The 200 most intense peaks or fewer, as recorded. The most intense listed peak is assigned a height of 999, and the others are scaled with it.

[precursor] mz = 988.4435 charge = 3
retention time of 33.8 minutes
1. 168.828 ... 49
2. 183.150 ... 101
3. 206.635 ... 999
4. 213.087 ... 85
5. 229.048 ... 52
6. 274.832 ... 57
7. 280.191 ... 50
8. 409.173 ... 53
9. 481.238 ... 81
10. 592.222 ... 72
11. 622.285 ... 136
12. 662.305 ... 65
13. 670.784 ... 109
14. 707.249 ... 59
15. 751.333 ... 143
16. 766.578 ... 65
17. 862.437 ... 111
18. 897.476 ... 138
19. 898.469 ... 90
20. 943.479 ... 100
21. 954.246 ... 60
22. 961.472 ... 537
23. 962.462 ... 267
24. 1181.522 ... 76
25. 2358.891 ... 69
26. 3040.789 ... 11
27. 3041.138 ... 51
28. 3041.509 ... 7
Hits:
  KM(ox)SAVEVTVPDTYDDDGYPIEGGVM(ox)DK: tentative
Precursor neutral mass: 2962.309 Da
Peaks accounted for:
| m/z | ion |
|---|---|
| 409.17 | y3+ |
| 622.29 | y6+ |
| 751.33 | y7+ |
| 961.47 | y9+ |
| 481.24 | y9++ |
| 862.44 | b8+ |
| 897.48 | y9-CH4SO+ |
| 943.48 | b9-H2O+ |

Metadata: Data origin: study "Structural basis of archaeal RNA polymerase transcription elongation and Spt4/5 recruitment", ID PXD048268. The origin of the sample is Pyrococcus furiosus. Peptides were generated by digestion with trypsin. What were the spectra measured on? Q Exactive HF.